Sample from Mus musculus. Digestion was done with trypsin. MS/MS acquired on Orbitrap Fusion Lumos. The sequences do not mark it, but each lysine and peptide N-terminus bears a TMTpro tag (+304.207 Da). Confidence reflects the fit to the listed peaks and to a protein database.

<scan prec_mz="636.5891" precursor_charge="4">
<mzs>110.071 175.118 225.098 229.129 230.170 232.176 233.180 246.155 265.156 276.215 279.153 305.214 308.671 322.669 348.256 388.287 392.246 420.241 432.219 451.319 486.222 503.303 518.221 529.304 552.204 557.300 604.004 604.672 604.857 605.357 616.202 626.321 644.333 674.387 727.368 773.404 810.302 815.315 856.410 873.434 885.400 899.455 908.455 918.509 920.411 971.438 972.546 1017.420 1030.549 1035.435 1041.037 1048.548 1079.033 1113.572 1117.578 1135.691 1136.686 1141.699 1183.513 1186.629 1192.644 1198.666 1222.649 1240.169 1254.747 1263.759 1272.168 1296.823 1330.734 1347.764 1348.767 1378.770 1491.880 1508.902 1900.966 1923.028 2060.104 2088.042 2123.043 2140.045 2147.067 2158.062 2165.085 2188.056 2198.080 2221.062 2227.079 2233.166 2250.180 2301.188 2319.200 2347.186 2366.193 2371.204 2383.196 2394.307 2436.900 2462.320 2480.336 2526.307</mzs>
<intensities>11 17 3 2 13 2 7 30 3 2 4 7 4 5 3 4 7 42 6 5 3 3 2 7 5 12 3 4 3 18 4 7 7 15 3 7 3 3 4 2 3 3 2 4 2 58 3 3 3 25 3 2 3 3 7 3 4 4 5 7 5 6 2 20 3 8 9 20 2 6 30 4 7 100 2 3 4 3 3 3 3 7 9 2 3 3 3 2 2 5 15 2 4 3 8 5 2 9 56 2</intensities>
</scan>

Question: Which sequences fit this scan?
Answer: DHSM[+15.9949]EDPDKKGEAR (0.99)

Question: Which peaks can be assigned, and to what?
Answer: 175.118: y1 | 246.155: y2 | 432.219: y4 | 1296.823: y6 | 1508.902: y8 | 420.241: b1 | 557.300: b2 | 279.153: b2^2 | 644.333: b3 | 322.669: b3^2 | 920.411: b5 | 1035.435: b6 | 518.221: b6^2 | 229.129: y2-NH3 | 1491.880: y8-NH3 | 1923.028: y12-CH4SO | 2060.104: y13-CH4SO | 626.321: b3-H2O | 727.368: b4-CH4SO | 856.410: b5-CH4SO | 971.438: b6-CH4SO | 1017.420: b6-H2O | 1183.513: b8-CH4SO | 392.246: a1 | 529.304: a2 | 1272.168: parent^2 | 1263.759: int. PDKKGE | 110.071: H immonium | 305.214: whole tag

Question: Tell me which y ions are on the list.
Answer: y1, y2, y4, y6 and y8.

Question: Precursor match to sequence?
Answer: Since the calculated m/z is 636.5890, the error works out to +0.2 ppm.